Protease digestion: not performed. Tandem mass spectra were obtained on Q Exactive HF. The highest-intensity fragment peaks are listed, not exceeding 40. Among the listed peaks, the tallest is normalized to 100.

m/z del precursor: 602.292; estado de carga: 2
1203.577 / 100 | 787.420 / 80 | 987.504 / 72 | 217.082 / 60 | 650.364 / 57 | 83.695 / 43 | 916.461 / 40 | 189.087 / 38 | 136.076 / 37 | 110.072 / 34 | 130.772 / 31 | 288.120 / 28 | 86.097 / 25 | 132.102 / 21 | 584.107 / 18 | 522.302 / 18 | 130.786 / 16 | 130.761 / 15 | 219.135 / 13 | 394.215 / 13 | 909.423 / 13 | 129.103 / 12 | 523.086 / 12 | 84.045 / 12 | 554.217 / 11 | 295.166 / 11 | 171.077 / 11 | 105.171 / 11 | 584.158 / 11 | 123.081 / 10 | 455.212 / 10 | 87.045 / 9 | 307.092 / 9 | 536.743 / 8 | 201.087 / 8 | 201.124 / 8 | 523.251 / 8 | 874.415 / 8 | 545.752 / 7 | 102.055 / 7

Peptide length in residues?
10 residues in total.

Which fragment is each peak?
1203.58 precursor
787.42 y6
987.50 y8
217.08 b2
650.36 y5
916.46 y7
189.09 a2
136.08 imm(Y)
110.07 imm(H)
288.12 b3
86.10 imm(L/I)
132.10 y1
522.30 y4
394.22 y6++
909.42 b8
84.05 imm(E-H2O)
554.22 b5
295.17 y2
455.21 b8++
536.74 b9++
201.09 int EA
102.06 imm(E)

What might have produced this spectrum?
#1 SEAEHQRAYL, almost certain, 99%

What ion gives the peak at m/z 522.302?
Assignment for m/z 522.302: y4, i.e. the last 4 residues (RAYL), charge 1+.